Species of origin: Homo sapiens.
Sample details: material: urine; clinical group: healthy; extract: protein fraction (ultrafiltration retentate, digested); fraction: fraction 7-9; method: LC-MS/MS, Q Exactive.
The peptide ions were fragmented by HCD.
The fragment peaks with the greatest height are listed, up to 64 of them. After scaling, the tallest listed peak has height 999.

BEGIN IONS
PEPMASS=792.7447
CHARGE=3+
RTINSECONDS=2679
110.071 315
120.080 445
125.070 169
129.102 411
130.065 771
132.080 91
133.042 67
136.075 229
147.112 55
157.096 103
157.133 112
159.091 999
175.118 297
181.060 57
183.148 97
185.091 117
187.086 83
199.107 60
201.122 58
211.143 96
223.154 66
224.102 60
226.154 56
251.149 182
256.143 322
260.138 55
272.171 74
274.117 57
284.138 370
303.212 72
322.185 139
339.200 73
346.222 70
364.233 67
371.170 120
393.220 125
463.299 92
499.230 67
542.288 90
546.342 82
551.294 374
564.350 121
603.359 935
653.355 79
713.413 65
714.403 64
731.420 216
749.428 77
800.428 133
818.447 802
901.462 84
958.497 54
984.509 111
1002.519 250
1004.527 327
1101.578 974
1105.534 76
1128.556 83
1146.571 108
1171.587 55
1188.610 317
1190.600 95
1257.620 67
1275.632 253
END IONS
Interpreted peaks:
immonium F: 120.080
internal-SP-CO: 157.096
immonium W: 159.091
y1: 175.118
internal-PL-CO: 183.148
internal-SP: 185.091
internal-PL: 211.143
b2: 226.154
internal-PW-CO: 256.143
internal-WS: 274.117
internal-PW: 284.138
y2: 322.185
internal-PLQ: 339.200
internal-WSP: 371.170
y3: 393.220
internal-PWSQ: 499.230
y9-H2O^2+: 542.288
y9^2+: 551.294
y5: 603.359
b6: 653.355
y6: 731.420
b7: 800.428
y7: 818.447
b9-H2O: 984.509
b9: 1002.519
y8: 1004.527
y9: 1101.578
b10-NH3: 1171.587
b10: 1188.610
b11-H2O: 1257.620
b11: 1275.632
Candidates: {"KPLQGEFTTWSPWSQPLAFR": "firm, 99%"}
Modifications: none
Molecular formula: C113H162N28O29
Precursor mass error: +2.5 ppm
Bonds covered: 13 of 19
Protein match: Interleukin-2 receptor subunit beta (IL2RB, P14784)
Taxon: Homo sapiens
Observed mass: 2375.212 Da
Residues whose order the peaks leave open: K1-P2, L3-E6, P16-L17